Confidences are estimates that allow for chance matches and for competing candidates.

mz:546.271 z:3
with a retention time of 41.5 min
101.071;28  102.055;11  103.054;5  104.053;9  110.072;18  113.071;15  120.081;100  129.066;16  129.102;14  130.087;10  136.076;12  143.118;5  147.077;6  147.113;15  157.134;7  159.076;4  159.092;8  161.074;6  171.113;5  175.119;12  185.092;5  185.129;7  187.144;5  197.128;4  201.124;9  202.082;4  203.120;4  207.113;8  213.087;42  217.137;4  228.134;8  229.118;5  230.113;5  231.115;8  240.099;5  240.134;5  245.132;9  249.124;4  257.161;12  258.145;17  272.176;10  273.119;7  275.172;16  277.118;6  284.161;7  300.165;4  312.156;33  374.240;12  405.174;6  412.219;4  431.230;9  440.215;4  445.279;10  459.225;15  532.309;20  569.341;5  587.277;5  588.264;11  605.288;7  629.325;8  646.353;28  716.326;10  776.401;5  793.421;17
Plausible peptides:
1. GAPDVFEQFNSAVQK (prob. 99%)
Modifications: none
Calculated monoisotopic mass: 1635.7893 Da
Backbone bonds with an ion: 11 of 14
Observed mass: 1635.791 Da
Fragment matches:
imm(F): 120.081
internal-PD: 213.087
internal-PDV: 312.156
a2: 101.071
y6: 646.353
y5: 532.309
y2-NH3: 258.145
y7: 793.421
y2: 275.172
b2: 129.066
internal-PDVF: 459.225
y1: 147.113
y1-H2O: 129.102
y3: 374.240
y2-H2O: 257.161
internal-PDVFE: 588.264
imm(E): 102.055
b7: 716.326
y1-NH3: 130.087
y4: 445.279
y6-NH3: 629.325
internal-VQ: 228.134
internal-NSA: 273.119
internal-FEQ: 405.174
internal-FE: 277.118
internal-PD-CO: 185.092
internal-AV: 171.113
b6: 587.277
internal-AV-CO: 143.118
y7-NH3: 776.401
b5: 440.215
internal-NS: 202.082
internal-SA: 159.076
a5: 412.219
internal-FE-CO: 249.124

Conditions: Proteins were proteolysed with trypsin. Which instrument? Q Exactive.